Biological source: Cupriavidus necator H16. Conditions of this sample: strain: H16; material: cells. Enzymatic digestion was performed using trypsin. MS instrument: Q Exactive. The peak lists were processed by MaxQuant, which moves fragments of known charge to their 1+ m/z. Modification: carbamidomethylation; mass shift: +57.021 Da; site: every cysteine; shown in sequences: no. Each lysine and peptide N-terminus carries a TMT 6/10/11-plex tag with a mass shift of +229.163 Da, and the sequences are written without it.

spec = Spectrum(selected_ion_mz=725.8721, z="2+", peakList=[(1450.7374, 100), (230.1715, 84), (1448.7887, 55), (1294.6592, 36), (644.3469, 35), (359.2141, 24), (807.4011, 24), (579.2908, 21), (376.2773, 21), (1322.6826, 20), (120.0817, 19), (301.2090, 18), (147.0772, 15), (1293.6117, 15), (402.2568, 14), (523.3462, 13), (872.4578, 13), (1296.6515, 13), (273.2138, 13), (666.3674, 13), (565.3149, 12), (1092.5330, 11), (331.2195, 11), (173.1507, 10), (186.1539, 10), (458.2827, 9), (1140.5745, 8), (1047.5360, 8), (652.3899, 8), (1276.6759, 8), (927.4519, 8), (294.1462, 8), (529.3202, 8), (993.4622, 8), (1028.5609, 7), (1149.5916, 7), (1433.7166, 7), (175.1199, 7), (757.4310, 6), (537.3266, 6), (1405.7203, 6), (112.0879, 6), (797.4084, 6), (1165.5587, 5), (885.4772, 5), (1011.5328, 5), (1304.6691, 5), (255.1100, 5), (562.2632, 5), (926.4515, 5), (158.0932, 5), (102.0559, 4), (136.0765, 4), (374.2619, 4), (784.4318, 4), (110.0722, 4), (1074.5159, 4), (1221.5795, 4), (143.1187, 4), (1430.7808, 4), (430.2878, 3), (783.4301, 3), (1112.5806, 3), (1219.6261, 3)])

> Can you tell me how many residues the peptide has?
Length: 10 residues.

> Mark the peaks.
y1 +Q = 147.0772; y2 +F = 294.1462; y4 +RE = 579.2908; y6 +LD = 807.4011; y8 +AD = 993.4622; y9 +V = 1092.5330; b1 +E = 359.2141; b2 +V = 458.2827; b3 +A = 529.3202; b4 +D = 644.3469; b5 +L = 757.4310; b6 +D = 872.4578; b7 +R = 1028.5609; b9 +EF = 1304.6691; y4-NH3 = 562.2632; y9-H2O = 1074.5159; b7-NH3 = 1011.5328; b8-NH3 = 1140.5745; a1 = 331.2195; a2 = 430.2878; a9 = 1276.6759; prec = 1450.7374; imm E = 102.0559; imm R-NH3 = 112.0879; imm F = 120.0817; whole tag = 230.1715

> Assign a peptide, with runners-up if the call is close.
EVADLDREFQ
Reliability: 99%

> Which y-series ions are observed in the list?
y1, y2, y4, y6, y8 and y9.

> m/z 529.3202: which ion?
At m/z 529.3202: b3, corresponding to the first 3 residues (EVA), charge 1+.

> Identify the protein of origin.
Hypothetical outer membrane protein (H16_A2046, Q0KA25), residues 99 to 108.